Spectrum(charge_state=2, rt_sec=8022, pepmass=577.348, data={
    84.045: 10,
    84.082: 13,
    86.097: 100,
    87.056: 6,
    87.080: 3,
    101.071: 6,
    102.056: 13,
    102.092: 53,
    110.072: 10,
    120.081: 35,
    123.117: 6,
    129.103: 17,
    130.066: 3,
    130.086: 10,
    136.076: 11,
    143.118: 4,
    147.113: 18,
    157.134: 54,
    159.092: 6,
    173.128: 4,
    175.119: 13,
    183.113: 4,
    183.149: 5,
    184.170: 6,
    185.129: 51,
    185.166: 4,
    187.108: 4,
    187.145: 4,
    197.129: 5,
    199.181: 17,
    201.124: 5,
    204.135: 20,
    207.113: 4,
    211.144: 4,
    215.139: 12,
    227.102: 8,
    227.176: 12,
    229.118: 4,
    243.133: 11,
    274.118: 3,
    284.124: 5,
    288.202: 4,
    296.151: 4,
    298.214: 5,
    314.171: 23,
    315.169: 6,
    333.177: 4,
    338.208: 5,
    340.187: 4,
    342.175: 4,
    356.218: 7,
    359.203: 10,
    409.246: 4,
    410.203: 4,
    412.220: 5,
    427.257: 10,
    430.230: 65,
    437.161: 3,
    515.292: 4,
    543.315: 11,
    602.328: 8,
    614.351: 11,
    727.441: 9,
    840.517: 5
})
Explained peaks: imm(L/I) = 86.097; y4 = 430.230; a2 = 157.134; b2 = 185.129; b3 = 314.171; y2 = 204.135; y1 = 147.113; LL-CO internal = 199.181; y1-H2O = 129.103; imm(E) = 102.056; imm(K-NH3) = 84.082; LE-CO internal = 215.139; LL internal = 227.176; LE internal = 243.133; y6 = 614.351; y5 = 543.315; b4 = 427.257; y1-NH3 = 130.086; imm(E-H2O) = 84.045; y7 = 727.441; PE internal = 227.102; LEL internal = 356.218; y3-H2O = 315.169; y8 = 840.517; LEL-H2O internal = 338.208; LP-CO internal = 183.149; y4-H2O = 412.220; LLA internal = 298.214; PEG internal = 284.124; LPE internal = 340.187; LP internal = 211.144; b4-H2O = 409.246; y2-NH3 = 187.108; y3 = 333.177
Putative peptide: ALELLALPEGK (0.99)
Modified residues: none
Formula: C53H92N12O16
Cleavages seen: 9 of 10
Protein: Methyltransferase BUD23 (C27F2.4, Q18257)
Precursor neutral mass: 1152.681 Da

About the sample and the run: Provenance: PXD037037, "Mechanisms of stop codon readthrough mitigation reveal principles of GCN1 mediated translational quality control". Species in the dataset: Caenorhabditis elegans and Homo sapiens. Proteins were subjected to digestion with trypsin. MS2 spectra: HCD, acquired on Q Exactive HF.